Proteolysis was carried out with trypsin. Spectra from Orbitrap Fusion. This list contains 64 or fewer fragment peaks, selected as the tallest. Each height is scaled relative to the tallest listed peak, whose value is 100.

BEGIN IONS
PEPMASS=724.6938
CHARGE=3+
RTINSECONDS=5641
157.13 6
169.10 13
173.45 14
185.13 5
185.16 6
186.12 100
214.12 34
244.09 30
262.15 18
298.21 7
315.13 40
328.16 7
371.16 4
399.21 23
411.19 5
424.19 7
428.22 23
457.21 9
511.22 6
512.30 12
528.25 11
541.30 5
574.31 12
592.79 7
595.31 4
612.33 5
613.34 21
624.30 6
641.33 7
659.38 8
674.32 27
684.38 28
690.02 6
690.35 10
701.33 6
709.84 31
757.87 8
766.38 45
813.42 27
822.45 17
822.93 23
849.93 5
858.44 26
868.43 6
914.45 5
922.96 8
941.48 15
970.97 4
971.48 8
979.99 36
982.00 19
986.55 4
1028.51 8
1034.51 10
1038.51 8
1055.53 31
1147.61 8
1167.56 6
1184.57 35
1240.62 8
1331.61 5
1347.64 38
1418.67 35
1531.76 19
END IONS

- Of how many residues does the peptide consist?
  A total of 19 residues.

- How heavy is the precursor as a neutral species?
  2171.060 Da, i.e. (m/z − 1.00728) × 3.

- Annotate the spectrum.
  262.15 [y(2) +SR] | 399.21 [y(3) +H] | 512.30 [y(4) +L] | 613.34 [y(5) +T] | 684.38 [y(6) +A] | 813.42 [y(7) +E] | 941.48 [y(8) +Q] | 1055.53 [y(9) +N] | 1184.57 [y(10) +E] | 592.79 [y(10)^2] | 1347.64 [y(11) +Y] | 674.32 [y(11)^2] | 1418.67 [y(12) +A] | 709.84 [y(12)^2] | 1531.76 [y(13) +L] | 766.38 [y(13)^2] | 822.93 [y(14)^2 +I] | 858.44 [y(15)^2 +A] | 922.96 [y(16)^2 +E] | 979.99 [y(17)^2 +N] | 214.12 [b(2) +NV] | 328.16 [b(3) +N] | 457.21 [b(4) +E] | 641.33 [b(6) +AI] | 1038.51 [y(9)-NH3] | 701.33 [y(12)-NH3^2] | 757.87 [y(13)-NH3^2] | 849.93 [y(15)-NH3^2] | 914.45 [y(16)-NH3^2] | 970.97 [y(17)-H2O^2] | 624.30 [b(6)-NH3] | 971.48 [b(9)-NH3] | 186.12 [a(2)] | 157.13 [AI-CO internal] | 185.13 [AI internal] | 244.09 [NE internal] | 298.21 [AIL internal] | 315.13 [NEA internal] | 428.22 [NEAI internal]

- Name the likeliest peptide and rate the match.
  NVNEAILAYENQEATLHSR (99%)